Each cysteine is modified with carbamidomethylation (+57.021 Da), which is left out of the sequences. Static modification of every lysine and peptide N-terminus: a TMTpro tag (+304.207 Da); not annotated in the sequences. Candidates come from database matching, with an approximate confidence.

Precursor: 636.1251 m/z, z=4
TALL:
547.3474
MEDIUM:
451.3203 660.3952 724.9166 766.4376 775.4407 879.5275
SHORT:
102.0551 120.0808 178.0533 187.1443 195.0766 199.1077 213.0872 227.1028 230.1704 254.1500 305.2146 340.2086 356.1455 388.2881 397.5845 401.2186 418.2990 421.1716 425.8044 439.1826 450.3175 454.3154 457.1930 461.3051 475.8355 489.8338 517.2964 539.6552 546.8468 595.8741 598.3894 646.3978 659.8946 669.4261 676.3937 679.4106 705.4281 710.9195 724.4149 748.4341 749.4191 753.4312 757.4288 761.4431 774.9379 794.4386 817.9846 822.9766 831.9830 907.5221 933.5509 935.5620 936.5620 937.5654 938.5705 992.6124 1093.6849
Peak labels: 451.32 is y1 +K | 598.39 is y2 +F | 669.43 is y3 +A | 766.44 is y4 +N(-17.03) | 879.53 is y5 +L | 992.61 is y6 +I | 418.30 is b1 +L | 425.80 is b2^2+ +K | 454.32 is b3^2+ +G | 489.83 is b4^2+ +A | 1093.68 is b5 +D | 547.35 is b5^2+ | 595.87 is b6^2+ +P | 660.40 is b7^2+ +E | 724.92 is b8^2+ +E | 775.44 is b9^2+ +T | 831.98 is b10^2+ +I | 748.43 is y4-18 | 749.42 is y4-17 | 822.98 is b10-18^2+ | 199.11 is internal-PE-28 | 213.09 is internal-DP | 227.10 is internal-PE | 356.15 is internal-PEE | 457.19 is internal-PEET | 676.39 is internal-KGAD | 102.06 is immonium E | 120.08 is immonium F | 305.21 is tag ion
Shortlist:
* LKGADPEETILN(-17.03)AFK (75%)
* other (25%)
Observed mass: 2540.471 Da

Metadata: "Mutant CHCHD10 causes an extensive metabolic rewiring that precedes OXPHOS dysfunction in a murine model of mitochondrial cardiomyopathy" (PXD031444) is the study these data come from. The sample comes from Mus musculus. Conditions of this sample: material: heart. enzyme=trypsin. These are HCD spectra acquired on Orbitrap Fusion Lumos.